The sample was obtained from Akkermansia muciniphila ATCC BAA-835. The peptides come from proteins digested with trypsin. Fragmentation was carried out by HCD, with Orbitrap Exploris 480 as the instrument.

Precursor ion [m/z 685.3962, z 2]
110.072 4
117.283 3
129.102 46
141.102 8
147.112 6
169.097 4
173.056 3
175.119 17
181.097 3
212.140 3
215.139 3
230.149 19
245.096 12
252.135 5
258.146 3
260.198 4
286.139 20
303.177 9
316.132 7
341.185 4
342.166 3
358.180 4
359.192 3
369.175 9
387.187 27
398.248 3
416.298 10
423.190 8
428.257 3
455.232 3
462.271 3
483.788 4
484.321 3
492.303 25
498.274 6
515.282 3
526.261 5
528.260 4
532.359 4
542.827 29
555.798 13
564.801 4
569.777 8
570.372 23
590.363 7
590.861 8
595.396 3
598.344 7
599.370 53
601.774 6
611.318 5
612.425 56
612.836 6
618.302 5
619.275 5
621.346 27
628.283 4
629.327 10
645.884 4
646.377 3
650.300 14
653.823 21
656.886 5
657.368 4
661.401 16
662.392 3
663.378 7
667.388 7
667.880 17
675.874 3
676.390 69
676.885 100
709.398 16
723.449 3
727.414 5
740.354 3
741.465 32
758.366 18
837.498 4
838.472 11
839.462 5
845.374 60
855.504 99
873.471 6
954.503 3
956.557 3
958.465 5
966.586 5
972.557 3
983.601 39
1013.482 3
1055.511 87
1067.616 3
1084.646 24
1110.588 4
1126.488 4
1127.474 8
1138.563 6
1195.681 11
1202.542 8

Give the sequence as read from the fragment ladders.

For precursor m/z 685.3962 and charge 2+: neutral mass 1368.778 Da.

y series from the C-terminal end, starting value H2O + H+ (19.018):
y1 147.112: +128.094 = K
y2 260.198: +113.086 = L/I
y3 416.298: +156.100 = R
y5 612.425: +196.127 = a gap that may be P + V (this step gives no order)
y6 741.465: +129.040 = E
y7 855.504: +114.039 = N
y8 983.601: +128.097 = K
y9 1084.646: +101.045 = T
Taking the last y ion from MH+ leaves 285.14 = a gap that may be E + R, or V + W (this step gives no order)

b series, read from the N-terminus, beginning at a proton (1.007):
b2 173.056: +172.049 = a gap that may be D + G (this step gives no order)
b3 286.139: +113.083 = L/I
b4 387.187: +101.048 = T
b5 515.282: +128.095 = K
b6 629.327: +114.045 = N
b7 758.366: +129.039 = E
b? 1110.588: +352.222 = a gap (residues unknown)
From the end of the b ladder to the whole peptide (MH+, less water): 241.19 = a gap that may be K + L/I (this step gives no order)

Partial sequence: <gap 172.049>LTKNE<gap 196.127>RLK. Any L could be I.

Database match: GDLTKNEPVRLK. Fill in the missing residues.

172.049 = GD (calculated 172.048)
196.127 = PV (calculated 196.121)
The whole peptide comes to 1368.773 Da, against 1368.778 measured.

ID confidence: 0.99
Assignments: p-NH3^2 676.885; y7 855.504; p-H2O^2 676.390; y5 612.425; y10^2 599.370; y1-H2O 129.102; y8 983.601; y6 741.465; y9^2 542.827; b4 387.187; y8^2 492.303; y9 1084.646; b3 286.139; internal TK 230.149; b7 758.366; b10^2 555.798; y7-NH3 838.472; b6 629.327; y3 416.298; b4-H2O 369.175; y10-NH3^2 590.861; y10-H2O^2 590.363; y1 147.112; y11^2 656.886; b6-H2O 611.318; b10 1110.588; y7-H2O 837.498; y8-NH3^2 483.788; y2 260.198; y6-H2O 723.449; y9-NH3 1067.616; internal LT 215.139; y7^2 428.257; b5 515.282; a3 258.146; b7-H2O 740.354; y5-NH3 595.396; internal TK-H2O 212.140; a4 359.192; b2 173.056